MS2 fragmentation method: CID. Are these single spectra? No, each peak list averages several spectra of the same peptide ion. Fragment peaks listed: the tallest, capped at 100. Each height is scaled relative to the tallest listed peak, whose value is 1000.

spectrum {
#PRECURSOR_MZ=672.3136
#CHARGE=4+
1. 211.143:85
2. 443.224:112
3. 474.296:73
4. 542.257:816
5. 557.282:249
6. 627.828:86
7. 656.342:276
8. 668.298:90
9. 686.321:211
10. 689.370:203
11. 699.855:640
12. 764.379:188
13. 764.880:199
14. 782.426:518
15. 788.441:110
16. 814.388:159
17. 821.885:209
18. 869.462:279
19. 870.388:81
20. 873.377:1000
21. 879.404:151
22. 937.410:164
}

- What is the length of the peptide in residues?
  24 amino acid residues.

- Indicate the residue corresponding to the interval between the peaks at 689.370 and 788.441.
  Spacing 99.071 -> valine (V), residue mass 99.068.

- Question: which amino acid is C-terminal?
  It is lysine (K).

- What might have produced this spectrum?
  KIEADEQDDDESGSLEHVSQVVEK
Estimated confidence: high, 99%

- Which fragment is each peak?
  474.296 y4+
557.282 b5+
627.828 y11++
656.342 y12++
668.298 b6-H2O+
686.321 b6+
689.370 y6+
699.855 y13++
764.379 y14++
764.880 y14++ iso1
788.441 y7+
814.388 b7+
821.885 y15++
870.388 y16-H2O++
879.404 y16++

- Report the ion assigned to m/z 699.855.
  The peak at m/z 699.855 belongs to y13++, i.e. the last 13 residues (SGSLEHVSQVVEK), charge 2+.

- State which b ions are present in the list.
  b5, b6 and b7.